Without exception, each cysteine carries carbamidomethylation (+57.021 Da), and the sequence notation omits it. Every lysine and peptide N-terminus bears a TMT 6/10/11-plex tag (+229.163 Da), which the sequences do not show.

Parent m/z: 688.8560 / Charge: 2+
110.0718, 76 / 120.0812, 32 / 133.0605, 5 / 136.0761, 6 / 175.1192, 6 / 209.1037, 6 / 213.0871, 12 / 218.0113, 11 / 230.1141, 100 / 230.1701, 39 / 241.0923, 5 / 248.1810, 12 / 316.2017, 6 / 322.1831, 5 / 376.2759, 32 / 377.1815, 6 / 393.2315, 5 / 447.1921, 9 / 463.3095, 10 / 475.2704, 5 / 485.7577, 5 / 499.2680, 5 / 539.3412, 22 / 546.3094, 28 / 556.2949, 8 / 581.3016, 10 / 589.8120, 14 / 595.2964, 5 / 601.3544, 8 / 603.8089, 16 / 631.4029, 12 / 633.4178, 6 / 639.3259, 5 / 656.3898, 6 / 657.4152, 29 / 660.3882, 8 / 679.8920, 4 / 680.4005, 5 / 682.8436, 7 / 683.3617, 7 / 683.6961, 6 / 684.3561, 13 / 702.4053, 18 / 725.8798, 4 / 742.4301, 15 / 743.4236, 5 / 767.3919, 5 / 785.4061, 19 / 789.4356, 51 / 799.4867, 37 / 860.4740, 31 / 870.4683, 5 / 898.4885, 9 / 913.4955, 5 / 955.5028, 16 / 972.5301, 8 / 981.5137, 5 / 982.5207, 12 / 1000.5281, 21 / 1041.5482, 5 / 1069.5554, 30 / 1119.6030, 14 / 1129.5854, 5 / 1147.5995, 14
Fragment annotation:
- y2, 230.1141
- tag ion, 230.1701
- immonium F, 120.0812
- b4, 546.3094
- b10, 1000.5281
- b6, 742.4301
- b11, 1147.5995
- a11, 1119.6030
- b10-H2O, 982.5207
- y2-NH3, 213.0871
- y4-NH3, 447.1921
- a10, 972.5301
- y3, 377.1815
- b9, 913.4955
- b3, 475.2704
- b11-H2O, 1129.5854
- y1, 133.0605
Top hit: GSTAPVGGGSFPN
Assignment confidence: very strong, 99%
Other candidates: n/a
Chemical formula: C57[13C]4H94N15[15N]O20
Theoretical neutral mass: 1375.6935 Da
Error: +2.9 ppm
Matched intensity: 35%
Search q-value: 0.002
Measured neutral mass: 1375.697 Da

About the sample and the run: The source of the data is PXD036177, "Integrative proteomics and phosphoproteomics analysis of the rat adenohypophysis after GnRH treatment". Organism(s): Rattus norvegicus. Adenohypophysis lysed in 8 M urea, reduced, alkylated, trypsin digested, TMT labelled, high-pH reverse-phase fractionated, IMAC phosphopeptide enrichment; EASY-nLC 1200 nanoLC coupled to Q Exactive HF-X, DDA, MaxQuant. Conditions of this sample: material: adenohypophysis; multiplexed conditions: negative control and GnRH (gonadorelin) treated. Digestion of the proteins employed trypsin. Peptides were fragmented with HCD.